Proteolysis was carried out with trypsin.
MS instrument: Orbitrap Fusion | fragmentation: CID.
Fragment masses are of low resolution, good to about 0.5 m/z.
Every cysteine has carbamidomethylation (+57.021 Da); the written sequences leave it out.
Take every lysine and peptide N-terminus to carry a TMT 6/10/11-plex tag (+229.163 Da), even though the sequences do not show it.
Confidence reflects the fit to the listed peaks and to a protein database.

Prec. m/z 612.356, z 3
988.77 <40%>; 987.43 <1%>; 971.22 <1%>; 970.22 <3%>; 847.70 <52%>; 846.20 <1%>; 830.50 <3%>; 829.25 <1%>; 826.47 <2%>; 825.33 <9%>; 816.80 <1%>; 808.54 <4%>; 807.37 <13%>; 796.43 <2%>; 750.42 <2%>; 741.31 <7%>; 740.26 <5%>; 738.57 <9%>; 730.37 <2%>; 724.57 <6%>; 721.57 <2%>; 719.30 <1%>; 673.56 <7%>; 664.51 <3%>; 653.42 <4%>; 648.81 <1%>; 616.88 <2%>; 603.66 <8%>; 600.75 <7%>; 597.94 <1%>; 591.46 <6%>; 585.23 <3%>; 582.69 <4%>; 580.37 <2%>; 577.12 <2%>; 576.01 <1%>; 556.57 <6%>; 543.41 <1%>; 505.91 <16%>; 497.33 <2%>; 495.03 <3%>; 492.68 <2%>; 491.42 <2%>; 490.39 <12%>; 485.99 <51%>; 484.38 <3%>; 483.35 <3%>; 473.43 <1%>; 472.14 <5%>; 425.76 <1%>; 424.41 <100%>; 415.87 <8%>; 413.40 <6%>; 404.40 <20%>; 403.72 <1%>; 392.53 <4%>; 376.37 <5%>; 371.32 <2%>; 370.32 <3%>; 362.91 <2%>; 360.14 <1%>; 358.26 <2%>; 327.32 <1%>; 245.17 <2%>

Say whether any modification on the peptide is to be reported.
Yes, this peptide has oxidation on M10.

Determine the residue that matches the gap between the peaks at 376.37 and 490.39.
They sit 114.02 apart, and that matches asparagine (N) (residue mass 114.04).

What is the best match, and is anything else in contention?
VGPVAATYPM[Oxidation]LNK
Chance of being right: 99%
Next best: none found

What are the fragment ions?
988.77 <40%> [b_8]; 987.43 <1%> [?]; 971.22 <1%> [?]; 970.22 <3%> [?]; 847.70 <52%> [y_5]; 846.20 <1%> [?]; 830.50 <3%> [?]; 829.25 <1%> [?]; 826.47 <2%> [?]; 825.33 <9%> [?]; 816.80 <1%> [?]; 808.54 <4%> [?]; 807.37 <13%> [?]; 796.43 <2%> [?]; 750.42 <2%> [y_4]; 741.31 <7%> [?]; 740.26 <5%> [?]; 738.57 <9%> [?]; 730.37 <2%> [?]; 724.57 <6%> [b_6]; 721.57 <2%> [?]; 719.30 <1%> [?]; 673.56 <7%> [b_11^2+]; 664.51 <3%> [b_11-18^2+]; 653.42 <4%> [b_5]; 648.81 <1%> [?]; 616.88 <2%> [?]; 603.66 <8%> [y_3]; 600.75 <7%> [?]; 597.94 <1%> [?]; 591.46 <6%> [?]; 585.23 <3%> [?]; 582.69 <4%> [b_4]; 580.37 <2%> [?]; 577.12 <2%> [?]; 576.01 <1%> [?]; 556.57 <6%> [y_7^2+]; 543.41 <1%> [?]; 505.91 <16%> [y_6^2+]; 497.33 <2%> [?]; 495.03 <3%> [b_8^2+]; 492.68 <2%> [?]; 491.42 <2%> [y_2 13C]; 490.39 <12%> [y_2]; 485.99 <51%> [b_8-18^2+]; 484.38 <3%> [?]; 483.35 <3%> [b_3]; 473.43 <1%> [?]; 472.14 <5%> [?]; 425.76 <1%> [?]; 424.41 <100%> [y_5^2+]; 415.87 <8%> [?]; 413.40 <6%> [b_7^2+]; 404.40 <20%> [b_7-18^2+]; 403.72 <1%> [?]; 392.53 <4%> [?]; 376.37 <5%> [y_1]; 371.32 <2%> [?]; 370.32 <3%> [?]; 362.91 <2%> [?]; 360.14 <1%> [?]; 358.26 <2%> [?]; 327.32 <1%> [?]; 245.17 <2%> [?]

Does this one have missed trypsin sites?
It has none.

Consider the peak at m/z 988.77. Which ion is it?
The identity of the m/z 988.77 peak is b_8: the first 8 residues (VGPVAATY), charge 1+.